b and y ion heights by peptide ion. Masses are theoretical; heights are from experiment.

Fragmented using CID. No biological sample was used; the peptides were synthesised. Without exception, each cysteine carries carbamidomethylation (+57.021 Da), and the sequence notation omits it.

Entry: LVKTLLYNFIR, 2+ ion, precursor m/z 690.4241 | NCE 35
288.203 30 y2
341.255 60 b3
435.271 50 y3
442.302 120 b4
469.777 20 y7++
549.314 130 y4
555.386 140 b5
584.348 999 y9++
633.882 80 y10++
668.471 240 b6
712.378 400 y5
825.462 430 y6
831.534 80 b7
938.546 350 y7
945.577 20 b8
1039.594 589 y8
1092.645 20 b9
1167.688 100 y9
1205.729 50 b10

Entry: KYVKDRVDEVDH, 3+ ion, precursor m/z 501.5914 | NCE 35
156.077 160 y1
271.104 80 y2
292.166 40 b2
370.172 40 y3
391.234 30 b3
395.732 20 b6++
435.209 180 y7++
492.723 90 y8++
519.329 20 b4
556.770 140 y9++
567.301 50 b9++
606.304 699 y10++
614.242 30 y5
616.835 90 b10++
634.356 20 b5
674.349 819 b11++
687.836 999 y11++
713.310 40 y6
869.411 20 y7

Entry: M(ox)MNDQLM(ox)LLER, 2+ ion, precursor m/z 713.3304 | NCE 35
279.083 255 b2
304.162 666 y2
393.126 157 b3
417.246 764 y3
508.153 294 b4
530.330 999 y4
574.292 137 y9++
636.212 294 b5
639.813 78 y10++
677.365 979 y5
749.296 235 b6
790.449 803 y6
896.331 235 b7
918.508 490 y7
1009.415 215 b8
1033.535 685 y8
1122.499 392 b9
1147.578 881 y9
1251.542 274 b10
1278.618 59 y10